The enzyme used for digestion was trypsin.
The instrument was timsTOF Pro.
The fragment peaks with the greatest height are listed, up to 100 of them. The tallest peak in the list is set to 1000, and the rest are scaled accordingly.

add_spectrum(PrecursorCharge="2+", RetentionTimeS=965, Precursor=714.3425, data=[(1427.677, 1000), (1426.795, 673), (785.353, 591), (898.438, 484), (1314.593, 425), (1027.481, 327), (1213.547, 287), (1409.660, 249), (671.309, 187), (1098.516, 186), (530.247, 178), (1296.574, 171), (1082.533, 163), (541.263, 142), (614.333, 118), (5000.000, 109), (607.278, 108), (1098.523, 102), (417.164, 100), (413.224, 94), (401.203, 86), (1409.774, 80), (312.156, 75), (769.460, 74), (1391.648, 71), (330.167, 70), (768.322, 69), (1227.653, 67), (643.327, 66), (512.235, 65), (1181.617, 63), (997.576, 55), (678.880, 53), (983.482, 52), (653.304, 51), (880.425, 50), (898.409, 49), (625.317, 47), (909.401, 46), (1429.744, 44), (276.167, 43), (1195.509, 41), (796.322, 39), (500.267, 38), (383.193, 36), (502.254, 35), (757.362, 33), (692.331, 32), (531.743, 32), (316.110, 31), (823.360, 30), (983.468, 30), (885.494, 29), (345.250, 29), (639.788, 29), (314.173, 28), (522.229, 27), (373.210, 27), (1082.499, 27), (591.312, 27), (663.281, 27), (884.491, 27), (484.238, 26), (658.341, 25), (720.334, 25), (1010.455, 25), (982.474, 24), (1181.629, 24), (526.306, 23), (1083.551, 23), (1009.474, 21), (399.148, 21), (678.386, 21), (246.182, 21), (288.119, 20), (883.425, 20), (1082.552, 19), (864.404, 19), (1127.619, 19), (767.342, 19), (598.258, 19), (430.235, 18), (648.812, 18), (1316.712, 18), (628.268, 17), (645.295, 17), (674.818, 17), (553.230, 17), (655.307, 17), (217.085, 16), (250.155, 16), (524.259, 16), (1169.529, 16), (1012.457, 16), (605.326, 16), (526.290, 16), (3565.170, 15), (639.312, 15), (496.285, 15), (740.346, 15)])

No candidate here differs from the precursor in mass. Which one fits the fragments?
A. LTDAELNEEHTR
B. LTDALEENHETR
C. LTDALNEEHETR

Answer A: LTDAELNEEHTR. Matched b and y ion counts: 14 for A, 11 for B and 11 for C.

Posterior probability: 99%
Fragment matches: 276.167 y2, 413.224 y3, 671.309 y5, 785.353 y6, 898.438 y7, 1027.481 y8, 1098.516 y9, 1213.547 y10, 607.278 y10²⁺, 1314.593 y11, 330.167 b3, 401.203 b4, 530.247 b5, 643.327 b6, 524.259 y4-H2O, 653.304 y5-H2O, 767.342 y6-H2O, 768.322 y6-NH3, 880.425 y7-H2O, 1009.474 y8-H2O, 1010.455 y8-NH3, 1296.574 y11-H2O, 312.156 b3-H2O, 383.193 b4-H2O, 512.235 b5-H2O, 625.317 b6-H2O, 740.346 b7-NH3, 373.210 a4, 502.254 a5, 1427.677 parent, 288.119 int TDA, 314.173 int AEL, 417.164 int TDAE